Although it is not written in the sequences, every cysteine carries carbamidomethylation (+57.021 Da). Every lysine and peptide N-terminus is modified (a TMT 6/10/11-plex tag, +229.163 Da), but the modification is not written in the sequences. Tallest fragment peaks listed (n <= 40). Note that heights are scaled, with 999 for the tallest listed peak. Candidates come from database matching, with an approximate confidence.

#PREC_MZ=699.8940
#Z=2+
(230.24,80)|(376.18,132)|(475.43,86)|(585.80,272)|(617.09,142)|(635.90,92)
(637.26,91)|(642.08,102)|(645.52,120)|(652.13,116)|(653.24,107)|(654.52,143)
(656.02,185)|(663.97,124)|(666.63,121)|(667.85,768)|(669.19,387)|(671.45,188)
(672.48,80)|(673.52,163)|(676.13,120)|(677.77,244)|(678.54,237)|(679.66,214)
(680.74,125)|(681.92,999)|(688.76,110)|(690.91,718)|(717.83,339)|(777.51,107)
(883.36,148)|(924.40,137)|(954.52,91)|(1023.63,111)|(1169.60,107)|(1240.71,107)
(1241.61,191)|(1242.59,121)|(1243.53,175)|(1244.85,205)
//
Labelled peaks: 376.18 is y1 +K; 475.43 is y2 +V; 883.36 is y5 +CTF; 954.52 is y6 +A; 676.13 is b4; 777.51 is b5 +T; 924.40 is b6 +F; 1023.63 is b7 +V; 690.91 is p-18^2
Top candidate: NTACTFVK 99%
Mass error: -0.6 ppm
Cleavages seen: 6 of 7
Measured neutral mass: 1397.773 Da
Order not shown by the fragments: N1-T2

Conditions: Sample organism: Saccharomyces cerevisiae. MS2 resolution: low (0.5 m/z tolerance).